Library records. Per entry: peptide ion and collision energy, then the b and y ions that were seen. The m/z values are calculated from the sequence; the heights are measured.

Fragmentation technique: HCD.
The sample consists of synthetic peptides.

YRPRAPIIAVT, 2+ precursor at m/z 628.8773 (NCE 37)
120.066=6% y1
219.134=8% y2
320.172=15% b2
322.685=3% b5^2+
371.211=5% b6^2+
427.753=21% b7^2+
484.295=47% b8^2+
519.814=100% b9^2+
547.346=3% y10^2+
569.348=34% b10^2+
573.326=4% b4
644.363=2% b5
854.500=6% b7
937.583=38% y9
967.584=6% b8
1038.621=14% b9

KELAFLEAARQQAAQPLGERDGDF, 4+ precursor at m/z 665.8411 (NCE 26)
166.086=19% y1
281.113=3% y2
351.713=1% b6^2+
371.229=2% b3
398.167=1% y7^2+
416.234=7% b7^2+
419.903=3% b11^3+
442.266=4% b4
451.753=6% b8^2+
454.709=2% y8^2+
462.589=15% b12^3+
486.268=22% b13^3+
487.271=2% b9^2+
503.235=97% y9^2+
509.947=11% b14^3+
552.634=4% b15^3+
565.322=3% b10^2+
584.985=5% b16^3+
589.334=14% b5
629.351=12% b11^2+
693.380=53% b12^2+
702.419=12% b6
728.899=93% b13^2+
738.305=7% y6
764.418=95% b14^2+
794.084=2% b22^3+
795.327=77% y7
828.447=100% b15^2+
831.461=8% b7
832.426=12% b23^3+
844.754=4% y23^3+
902.498=3% b8
908.411=15% y8
933.515=4% b17^2+
1005.464=100% y9
1133.522=3% y10

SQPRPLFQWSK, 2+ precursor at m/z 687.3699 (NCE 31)
147.113=31% y1
216.098=43% b2
234.145=63% y2
413.732=2% b7^2+
420.224=37% y3
469.252=17% b4
477.761=8% b8^2+
548.283=8% y4
570.801=7% b9^2+
579.825=31% y9^2+
614.317=6% b10^2+
643.854=4% y10^2+
679.389=17% b6
695.351=6% y5
808.435=2% y6
826.457=33% b7
905.488=13% y7
954.516=100% b8
1061.589=1% y8
1140.595=36% b9
1158.642=41% y9
1227.627=19% b10

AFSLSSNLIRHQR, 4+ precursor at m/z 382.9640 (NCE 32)
175.119=16% y1
219.113=8% b2
298.672=3% y4^2+
303.178=4% y2
306.145=3% b3
355.214=12% y5^2+
411.756=13% y6^2+
440.236=10% y3
468.778=12% y7^2+
512.294=19% y8^2+
555.810=100% y9^2+
612.352=14% y10^2+
655.868=10% y11^2+

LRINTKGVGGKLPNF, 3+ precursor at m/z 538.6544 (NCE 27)
166.086=29% y1
270.192=10% b2
280.129=10% y2
363.735=26% b6^2+
377.182=71% y3
392.245=39% b7^2+
441.780=61% b8^2+
470.290=6% b9^2+
497.319=19% b4
508.798=10% y10^2+
562.849=29% b11^2+
598.367=65% b5
619.391=100% b12^2+
667.917=10% b13^2+
672.885=6% y13^2+
675.382=10% y6
724.938=29% b14^2+
726.462=35% b6
732.404=74% y7
783.484=10% b7
831.472=10% y8
888.494=48% y9

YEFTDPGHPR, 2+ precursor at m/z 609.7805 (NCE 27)
175.119=4% y1
272.172=18% y2
282.156=5% y5^2+
293.113=50% b2
339.670=2% y6^2+
390.193=2% y7^2+
409.231=2% y3
440.182=9% b3
463.728=24% y8^2+
466.252=2% y4
528.249=6% y9^2+
541.229=3% b4
563.305=100% y5
656.256=10% b5
678.332=12% y6
779.379=17% y7
926.448=33% y8
947.389=6% b8
1055.490=3% y9

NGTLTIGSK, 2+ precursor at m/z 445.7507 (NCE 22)
147.113=20% y1
172.072=71% b2
234.145=12% y2
273.119=46% b3
291.166=68% y3
309.695=16% y6^2+
360.219=10% y7^2+
386.203=4% b4
388.729=4% y8^2+
404.250=44% y4
487.251=12% b5
505.298=100% y5
600.335=4% b6
719.430=91% y7
744.389=15% b8
776.451=72% y8

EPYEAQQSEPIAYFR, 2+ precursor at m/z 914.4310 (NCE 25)
175.119=12% y1
227.103=3% b2
322.187=38% y2
390.166=7% b3
485.251=37% y3
519.209=8% b4
555.783=1% y9^2+
556.288=39% y4
590.246=10% b5
619.812=3% y10^2+
655.330=2% y11^2+
669.372=4% y5
718.304=9% b6
719.852=2% y12^2+
766.425=100% y6
801.383=5% y13^2+
846.363=7% b7
849.910=7% y14^2+
895.467=26% y7
933.395=4% b8
982.499=65% y8
1062.438=6% b9
1110.558=49% y9
1238.616=35% y10
1272.574=2% b11
1309.654=30% y11
1343.611=2% b12
1438.696=10% y12
1506.675=1% b13
1601.759=4% y13